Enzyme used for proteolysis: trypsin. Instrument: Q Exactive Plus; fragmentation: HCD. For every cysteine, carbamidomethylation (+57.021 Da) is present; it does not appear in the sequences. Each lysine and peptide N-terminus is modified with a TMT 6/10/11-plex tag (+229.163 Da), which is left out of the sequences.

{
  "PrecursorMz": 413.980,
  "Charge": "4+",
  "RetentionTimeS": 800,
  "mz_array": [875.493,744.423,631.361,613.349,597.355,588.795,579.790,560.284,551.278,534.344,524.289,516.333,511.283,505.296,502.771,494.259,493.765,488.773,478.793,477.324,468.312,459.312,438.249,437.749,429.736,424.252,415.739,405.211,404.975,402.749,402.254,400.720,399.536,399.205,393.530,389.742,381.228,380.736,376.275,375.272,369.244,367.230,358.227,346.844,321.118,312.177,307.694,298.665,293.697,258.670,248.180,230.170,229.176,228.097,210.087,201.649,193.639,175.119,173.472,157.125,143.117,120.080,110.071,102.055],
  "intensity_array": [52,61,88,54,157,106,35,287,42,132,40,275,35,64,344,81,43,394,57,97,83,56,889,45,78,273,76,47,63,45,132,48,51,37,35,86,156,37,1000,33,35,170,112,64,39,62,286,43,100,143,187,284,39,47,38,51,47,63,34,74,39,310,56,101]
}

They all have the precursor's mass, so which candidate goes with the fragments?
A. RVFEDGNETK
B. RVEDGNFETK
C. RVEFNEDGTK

C fits best.

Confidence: 99%
Annotated peaks: y1 = 376.275 | b5^2 = 438.249 | b6^2 = 502.771 | immonium F = 120.080 | b7^2 = 560.284 | b3^2 = 307.694 | whole tag = 230.170 | y3-H2O = 516.333 | b3-NH3 = 597.355 | b4^2 = 381.228 | y3-H2O^2 = 258.670 | y3 = 534.344 | b8^2 = 588.795 | immonium E = 102.055 | y2 = 477.324 | y4-H2O = 631.361 | b2-NH3 = 468.312 | b6-NH3^2 = 494.259 | b5-NH3^2 = 429.736 | b4-NH3 = 744.423 | y2-H2O = 459.312 | b5 = 875.493 | b1^2 = 193.639 | b6-H2O^2 = 493.765 | b7-H2O^2 = 551.278 | b8-H2O^2 = 579.790